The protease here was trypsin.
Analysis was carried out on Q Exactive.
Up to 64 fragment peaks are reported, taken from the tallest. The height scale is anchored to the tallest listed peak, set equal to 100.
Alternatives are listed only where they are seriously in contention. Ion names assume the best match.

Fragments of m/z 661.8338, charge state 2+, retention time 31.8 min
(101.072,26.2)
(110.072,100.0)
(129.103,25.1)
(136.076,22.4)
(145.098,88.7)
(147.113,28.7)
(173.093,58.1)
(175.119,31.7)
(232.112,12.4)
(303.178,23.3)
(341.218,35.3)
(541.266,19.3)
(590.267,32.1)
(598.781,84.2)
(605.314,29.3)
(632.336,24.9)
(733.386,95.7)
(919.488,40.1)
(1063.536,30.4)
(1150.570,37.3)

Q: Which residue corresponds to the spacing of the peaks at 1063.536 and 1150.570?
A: That is a gap of 87.034, so it matches serine (S) (residue mass 87.032).

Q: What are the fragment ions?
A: 145.098 [a2] | 173.093 [b2] | 175.119 [y1] | 303.178 [y3] | 632.336 [y6] | 733.386 [y7] | 919.488 [y9] | 1063.536 [y11] | 1150.570 [y12]

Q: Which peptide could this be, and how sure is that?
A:
* TASGSSVTSLEGAR, very high, 99%

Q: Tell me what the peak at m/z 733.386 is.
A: m/z 733.386 is assigned as y7, that is, the last 7 residues (TSLEGAR), charge 1+.